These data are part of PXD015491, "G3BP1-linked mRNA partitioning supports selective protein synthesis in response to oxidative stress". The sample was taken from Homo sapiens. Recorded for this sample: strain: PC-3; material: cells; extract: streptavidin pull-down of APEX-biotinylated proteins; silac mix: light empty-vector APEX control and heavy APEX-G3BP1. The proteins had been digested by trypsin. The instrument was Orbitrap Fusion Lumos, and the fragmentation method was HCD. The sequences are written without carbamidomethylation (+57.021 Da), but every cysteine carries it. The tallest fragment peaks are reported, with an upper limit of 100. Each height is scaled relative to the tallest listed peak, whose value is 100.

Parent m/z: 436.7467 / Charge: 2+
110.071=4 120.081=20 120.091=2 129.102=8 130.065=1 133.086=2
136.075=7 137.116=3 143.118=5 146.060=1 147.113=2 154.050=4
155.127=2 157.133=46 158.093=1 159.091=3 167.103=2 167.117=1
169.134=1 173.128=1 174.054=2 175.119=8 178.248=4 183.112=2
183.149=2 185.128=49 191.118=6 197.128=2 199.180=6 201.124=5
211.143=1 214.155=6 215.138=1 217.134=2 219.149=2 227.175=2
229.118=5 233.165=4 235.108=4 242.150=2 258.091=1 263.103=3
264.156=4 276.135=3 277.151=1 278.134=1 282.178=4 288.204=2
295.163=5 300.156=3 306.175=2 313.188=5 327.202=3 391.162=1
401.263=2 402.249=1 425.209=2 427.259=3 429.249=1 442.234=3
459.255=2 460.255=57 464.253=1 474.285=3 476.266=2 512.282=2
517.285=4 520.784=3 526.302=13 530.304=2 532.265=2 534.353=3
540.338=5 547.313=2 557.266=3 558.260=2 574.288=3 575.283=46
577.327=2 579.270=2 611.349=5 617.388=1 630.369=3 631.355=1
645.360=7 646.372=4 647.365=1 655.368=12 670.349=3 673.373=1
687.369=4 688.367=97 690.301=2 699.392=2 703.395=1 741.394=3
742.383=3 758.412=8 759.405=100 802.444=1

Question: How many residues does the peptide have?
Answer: Number of residues: 7.

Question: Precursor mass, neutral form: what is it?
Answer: Mass (neutral) 871.479 Da, computed as (m/z − 1.00728) × 2.

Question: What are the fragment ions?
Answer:
  759.405 y6
  688.367 b6
  460.255 y3
  185.128 b2
  575.283 y4
  157.133 a2
  120.081 imm. F
  229.118 int(LD)
  201.124 int(LD-CO)
  313.188 y2
  235.108 int(DF-CO)
  300.156 int(ALD)
  276.135 int(FQ)
  741.394 y6-H2O
  557.266 y4-H2O
  263.103 int(DF)
  742.383 y6-NH3
  558.260 y4-NH3
  167.117 b2-H2O
  391.162 int(DFQ)

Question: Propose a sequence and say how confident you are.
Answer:
1. IALDFQR[+10.0083] (confidence 99%)

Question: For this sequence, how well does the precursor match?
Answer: Referenced to the computed m/z of 436.7468, the error is -0.3 ppm.